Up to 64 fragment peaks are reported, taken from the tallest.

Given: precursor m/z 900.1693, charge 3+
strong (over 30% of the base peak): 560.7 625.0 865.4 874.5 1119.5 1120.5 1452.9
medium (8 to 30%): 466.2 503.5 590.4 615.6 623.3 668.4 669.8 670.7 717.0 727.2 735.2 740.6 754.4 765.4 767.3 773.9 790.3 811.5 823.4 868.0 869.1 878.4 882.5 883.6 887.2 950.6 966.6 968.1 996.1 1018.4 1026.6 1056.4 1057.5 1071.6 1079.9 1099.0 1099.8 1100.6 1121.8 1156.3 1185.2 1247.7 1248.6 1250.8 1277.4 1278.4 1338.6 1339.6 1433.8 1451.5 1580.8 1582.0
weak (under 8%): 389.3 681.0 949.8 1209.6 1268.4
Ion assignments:
- y6, 765.4
- y7, 878.4
- y10, 1119.5
- y10 2+, 560.7
- y11, 1247.7
- y12 2+, 681.0
- y14 2+, 773.9
- y16 2+, 887.2
- y20 2+, 1099.0
- b4, 389.3
- b8, 811.5
- b13, 1338.6
- b13 2+, 669.8
- b15 2+, 790.3
- b14-H2O, 1433.8
- y10 iso1, 1120.5
- y11 iso1, 1248.6
Proposed sequence: ISTSLPVLDLIDAIQPGSINYDLLK
Assignment confidence: 0.90
Mods: none
Formula: C123H204N28O39
Theoretical neutral mass: 2697.4840 Da
Share of listed intensity explained: 37%
Source protein: Plastin-2 (Lcp1, Q61233)
Protein positions: 546-570

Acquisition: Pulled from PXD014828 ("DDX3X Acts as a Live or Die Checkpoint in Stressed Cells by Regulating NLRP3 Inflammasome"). Origin (species): Mus musculus. Sample details: material: bone marrow-derived macrophages; extract: antibody immunoprecipitate, in-gel trypsin/LysC digest. Enzyme used for proteolysis: trypsin. Mass spectrometer: Q Exactive. Low-resolution MS/MS; allow 0.5 m/z on fragment masses.